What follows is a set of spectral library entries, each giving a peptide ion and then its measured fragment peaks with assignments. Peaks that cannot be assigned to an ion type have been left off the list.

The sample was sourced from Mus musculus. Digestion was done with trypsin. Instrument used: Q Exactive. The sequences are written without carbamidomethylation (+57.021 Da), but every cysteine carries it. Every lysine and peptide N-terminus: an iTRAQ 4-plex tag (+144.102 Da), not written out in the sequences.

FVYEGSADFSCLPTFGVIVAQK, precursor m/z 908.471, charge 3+
* [120.08,99] Imm-F
* [133.04,17] Imm-C(cam)
* [136.07,24] Imm-Y
* [145.11,39] tag ion
* [171.11,16] internal VA
* [181.10,22] internal PT-H2O
* [199.11,13] internal PT
* [205.10,9] internal FG
* [235.11,17] internal FS
* [270.18,9] internal GVI
* [291.21,61] y1+
* [292.18,25] b1+
* [391.24,36] b2+
* [402.25,21] y2-NH3+
* [403.20,19] internal PTFG
* [419.27,28] y2+
* [490.31,70] y3+
* [502.27,28] internal PTFGV
* [554.31,24] b3+
* [589.38,41] y4+
* [683.35,52] b4+
* [702.46,37] y5+
* [740.38,20] b5+
* [809.40,17] b6-H2O+
* [827.41,26] b6+
* [858.55,24] y7+
* [880.43,16] b7-H2O+
* [898.44,18] b7+
* [1013.47,100] b8+
* [1203.72,18] y10+
* [1204.72,20] y10+ M+1
Assignment confidence: confident

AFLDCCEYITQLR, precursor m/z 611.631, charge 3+
* [102.06,11] Imm-E
* [133.04,31] Imm-C(cam)
* [136.08,64] Imm-Y
* [145.11,7] tag ion
* [158.09,7] y1-NH3+
* [175.12,26] y1+
* [216.15,9] b1+
* [230.11,14] internal TQ
* [249.16,10] internal YI-CO
* [271.18,12] y2-NH3+
* [277.15,5] internal YI
* [288.20,14] y2+
* [290.08,11] internal CE
* [325.19,5] internal ITQ-H2O
* [343.20,6] internal ITQ
* [363.21,38] b2+
* [399.23,6] y3-NH3+
* [416.26,16] y3+
* [448.30,12] a3+
* [476.30,53] b3+
* [500.28,8] y4-NH3+
* [517.31,100] y4+
* [591.33,95] b4+
* [630.39,71] y5+
* [723.36,12] a5+
* [751.36,21] b5+
* [793.46,76] y6+
* [883.39,8] a6+
* [904.49,9] y7-H2O+
* [911.39,12] b6+
* [922.50,28] y7+
* [1012.43,5] a7+
* [1040.43,24] b7+
* [1082.53,8] y8+
Assignment confidence: confident

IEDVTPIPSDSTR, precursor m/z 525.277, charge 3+
* [145.11,35] tag ion
* [175.12,23] y1+
* [258.19,13] b1+
* [331.66,19] y6++
* [363.20,73] y3+
* [387.24,14] b2+
* [461.20,7] y4-NH3+
* [478.23,48] y4+
* [502.26,91] b3+
* [565.26,43] y5+
* [601.33,48] b4+
* [644.30,10] y6-H2O+
* [662.31,100] y6+
* [684.37,92] b5-H2O+
* [702.38,39] b5+
* [872.45,9] y8+
Assignment confidence: confident

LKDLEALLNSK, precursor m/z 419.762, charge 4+
* [102.06,5] Imm-E
* [145.11,20] tag ion
* [291.21,100] y1+
* [323.21,54] b3++
* [360.24,3] y2-H2O+
* [378.25,21] y2+
* [379.75,16] b4++
* [388.23,3] internal KD
* [395.25,10] y6++
* [444.28,63] b5++
* [474.28,4] y3-H2O+
* [475.26,16] y3-NH3+
* [479.79,48] b6++
* [492.29,21] y3+
* [588.35,5] y4-NH3+
* [645.42,9] b3+
* [758.50,4] b4+
* [887.54,14] b5+
* [958.58,11] b6+
Assignment confidence: confident